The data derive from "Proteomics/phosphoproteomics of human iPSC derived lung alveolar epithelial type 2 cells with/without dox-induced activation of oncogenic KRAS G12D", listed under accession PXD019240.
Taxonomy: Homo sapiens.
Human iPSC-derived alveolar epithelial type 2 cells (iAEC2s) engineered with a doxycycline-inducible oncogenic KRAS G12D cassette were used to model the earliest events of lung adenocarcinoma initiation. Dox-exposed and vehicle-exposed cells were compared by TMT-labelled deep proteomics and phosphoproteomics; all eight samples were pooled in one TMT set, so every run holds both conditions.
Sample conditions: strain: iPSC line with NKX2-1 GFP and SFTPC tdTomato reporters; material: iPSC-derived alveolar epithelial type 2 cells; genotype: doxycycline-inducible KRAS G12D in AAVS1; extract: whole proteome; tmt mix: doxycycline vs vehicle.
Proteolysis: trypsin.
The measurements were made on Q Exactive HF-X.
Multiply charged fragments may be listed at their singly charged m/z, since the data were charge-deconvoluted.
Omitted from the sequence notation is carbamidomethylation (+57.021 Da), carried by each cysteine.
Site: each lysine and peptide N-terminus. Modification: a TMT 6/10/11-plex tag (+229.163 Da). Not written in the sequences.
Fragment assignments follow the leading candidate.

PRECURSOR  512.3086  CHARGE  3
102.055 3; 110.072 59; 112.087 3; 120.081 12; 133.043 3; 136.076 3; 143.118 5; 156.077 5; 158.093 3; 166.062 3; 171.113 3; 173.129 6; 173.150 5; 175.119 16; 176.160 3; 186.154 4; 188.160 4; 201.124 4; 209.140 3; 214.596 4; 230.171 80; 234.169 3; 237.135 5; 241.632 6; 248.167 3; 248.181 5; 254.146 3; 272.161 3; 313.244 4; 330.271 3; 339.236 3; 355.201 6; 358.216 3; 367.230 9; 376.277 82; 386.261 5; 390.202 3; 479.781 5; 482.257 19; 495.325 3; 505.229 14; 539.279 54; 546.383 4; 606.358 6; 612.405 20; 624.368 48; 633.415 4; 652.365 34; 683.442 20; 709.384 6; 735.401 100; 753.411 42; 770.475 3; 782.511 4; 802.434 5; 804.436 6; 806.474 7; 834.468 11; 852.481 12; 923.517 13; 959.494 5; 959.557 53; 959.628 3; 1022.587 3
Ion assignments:
* 376.277 = y1 +K
* 612.405 = y3 +VH
* 683.442 = y4 +A
* 782.511 = y5 +V
* 367.230 = b1 +H
* 482.257 = b2 +D
* 241.632 = b2++
* 539.279 = b3 +G
* 652.365 = b4 +I
* 753.411 = b5 +T
* 852.481 = b6 +V
* 923.517 = b7 +A
* 1022.587 = b8 +V
* 495.325 = y2-H2O
* 735.401 = b5-H2O
* 834.468 = b6-H2O
* 339.236 = a1
* 624.368 = a4
* 143.118 = internal-GI-CO
* 171.113 = internal-GI
* 173.129 = internal-TV-CO
* 201.124 = internal-TV
* 209.140 = internal-VH-CO
* 237.135 = internal-VH
* 272.161 = internal-GIT
* 110.072 = imm. H
* 230.171 = tag ion
Possible peptides:
#1 HDGITVAVHK, 99%
Modified residues: only the fixed ones
Intensity explained: 74%
Protein's organism: Homo sapiens